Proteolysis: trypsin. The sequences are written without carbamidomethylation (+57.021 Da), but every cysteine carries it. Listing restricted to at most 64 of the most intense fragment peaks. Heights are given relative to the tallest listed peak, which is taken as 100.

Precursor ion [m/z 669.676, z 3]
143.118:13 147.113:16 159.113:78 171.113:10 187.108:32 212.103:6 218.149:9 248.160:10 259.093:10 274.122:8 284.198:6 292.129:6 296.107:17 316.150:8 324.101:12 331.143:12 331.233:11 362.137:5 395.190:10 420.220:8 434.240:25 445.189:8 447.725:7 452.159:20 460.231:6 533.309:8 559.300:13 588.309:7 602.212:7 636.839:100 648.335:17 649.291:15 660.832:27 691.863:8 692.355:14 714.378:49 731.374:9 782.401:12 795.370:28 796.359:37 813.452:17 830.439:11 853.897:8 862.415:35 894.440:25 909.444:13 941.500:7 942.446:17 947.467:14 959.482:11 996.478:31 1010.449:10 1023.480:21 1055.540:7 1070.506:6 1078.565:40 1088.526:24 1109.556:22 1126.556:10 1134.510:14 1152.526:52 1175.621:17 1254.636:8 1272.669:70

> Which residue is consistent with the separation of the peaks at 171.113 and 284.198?
The gap comes to 113.085. The residue that fits is leucine or isoleucine (L/I), residue mass 113.084.

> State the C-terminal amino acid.
Lysine, written K.

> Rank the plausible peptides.
  LGICYQPPHQVPNGDLAK (0.99)

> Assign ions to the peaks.
m/z 143.118: a2
m/z 147.113: y1
m/z 171.113: b2
m/z 218.149: y2
m/z 284.198: b3
m/z 331.143: int(GIC)
m/z 331.233: y3
m/z 452.159: int(CYQ)
m/z 460.231: int(QPPH)
m/z 559.300: int(PPHQV)
m/z 588.309: y11++
m/z 636.839: y12++
m/z 691.863: y13-H2O++
m/z 692.355: y13-NH3++
m/z 714.378: y7
m/z 782.401: y14++
m/z 813.452: y8
m/z 853.897: y15-NH3++
m/z 862.415: y15++
m/z 941.500: y9
m/z 947.467: y17++
m/z 1078.565: y10
m/z 1175.621: y11
m/z 1272.669: y12
Probable second peptide in the scan: SVEEVM[Oxidation]DVWTK, charge 2, m/z 669.81; its peaks: b2 187.108, y2 248.160, b3 316.150, y3 434.240, b4 445.189, y4 533.309, y5 648.335, y6 795.370, y7 894.440, y8 1023.480, y9 1152.526